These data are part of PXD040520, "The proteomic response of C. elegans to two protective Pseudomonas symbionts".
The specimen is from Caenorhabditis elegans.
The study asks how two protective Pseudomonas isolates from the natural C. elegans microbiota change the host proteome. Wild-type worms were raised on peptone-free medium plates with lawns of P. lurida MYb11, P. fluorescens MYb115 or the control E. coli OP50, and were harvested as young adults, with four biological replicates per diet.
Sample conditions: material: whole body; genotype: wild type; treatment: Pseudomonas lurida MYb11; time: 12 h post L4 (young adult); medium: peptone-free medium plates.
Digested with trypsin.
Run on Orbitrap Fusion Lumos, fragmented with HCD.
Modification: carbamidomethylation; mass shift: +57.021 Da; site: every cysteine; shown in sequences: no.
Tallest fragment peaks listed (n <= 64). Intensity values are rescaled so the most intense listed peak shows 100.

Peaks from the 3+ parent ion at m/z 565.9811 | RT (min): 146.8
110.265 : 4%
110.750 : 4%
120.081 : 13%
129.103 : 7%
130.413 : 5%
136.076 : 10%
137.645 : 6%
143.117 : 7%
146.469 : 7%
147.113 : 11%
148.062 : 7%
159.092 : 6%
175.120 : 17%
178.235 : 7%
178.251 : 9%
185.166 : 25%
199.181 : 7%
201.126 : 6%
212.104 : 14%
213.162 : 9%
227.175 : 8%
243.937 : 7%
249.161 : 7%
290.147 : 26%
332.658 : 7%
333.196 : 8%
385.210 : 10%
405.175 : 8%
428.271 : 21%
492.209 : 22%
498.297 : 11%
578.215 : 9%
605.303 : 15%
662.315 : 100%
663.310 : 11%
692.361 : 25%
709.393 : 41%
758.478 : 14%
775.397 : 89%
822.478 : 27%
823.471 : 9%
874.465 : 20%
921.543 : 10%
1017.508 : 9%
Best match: VIGDLPNIVIGISDDR 99%
Elemental formula: C74H126N20O25
Monoisotopic mass: 1694.9203 Da
Mass error: +0.7 ppm
Matched intensity: 66%
Bond coverage: 11 of 15
Observed mass: 1694.921 Da
Order not fixed by the main ion series: V1-I2, G3-D4, P6-N7, G11-I12
Marked peaks: y1 175.120 | y2 290.147 | y3 405.175 | y4 492.209 | y6 662.315 | y7 775.397 | y8 874.465 | b2 213.162 | b4 385.210 | b5 498.297 | b7 709.393 | b8 822.478 | b9 921.543 | b7-NH3 692.361 | a2 185.166 | int(IS) 201.126 | int(PN) 212.104